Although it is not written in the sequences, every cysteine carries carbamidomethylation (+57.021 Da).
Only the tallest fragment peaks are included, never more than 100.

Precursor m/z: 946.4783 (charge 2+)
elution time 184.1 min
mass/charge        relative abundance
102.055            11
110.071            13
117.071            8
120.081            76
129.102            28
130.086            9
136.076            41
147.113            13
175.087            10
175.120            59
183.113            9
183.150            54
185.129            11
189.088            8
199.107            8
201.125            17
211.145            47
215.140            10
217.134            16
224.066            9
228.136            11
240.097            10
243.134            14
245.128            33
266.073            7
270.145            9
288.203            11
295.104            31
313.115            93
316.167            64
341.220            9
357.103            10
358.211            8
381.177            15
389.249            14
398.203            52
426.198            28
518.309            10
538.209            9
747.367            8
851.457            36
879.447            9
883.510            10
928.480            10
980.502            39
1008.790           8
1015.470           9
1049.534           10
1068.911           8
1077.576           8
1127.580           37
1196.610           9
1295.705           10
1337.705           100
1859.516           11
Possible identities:
  [-17.0265]-QSNLEPLFEGYIETLR: 99%
Elemental formula: C86H130N20O28
Monoisotopic mass: 1890.9363 Da
Precursor mass error: +3.0 ppm
Share of listed intensity explained: 65%
Precursor neutral mass: 1890.942 Da
Order not shown by the fragments: Q1-N3, P6-L7, G10-E13
Peak labels:
y11 1337.71
b3 313.12
immonium F 120.08
y1 175.12
internal PL-28 183.15
a4 398.20
internal PL 211.15
immonium Y 136.08
y8 980.50
y9 1127.58
y7 851.46
b3-18 295.10
b4 426.20
internal LE 243.13
y3 389.25
internal NL 228.14
immonium E 102.06
y2 288.20
internal TL 215.14
b5-17 538.21
internal PLF 358.21
b7-18 747.37

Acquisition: Derived from Homo sapiens. The sample: material: purified centrosomes; extract: centrosome fraction; method: nanoLC-MS/MS, Q Exactive. The method of fragmentation was HCD.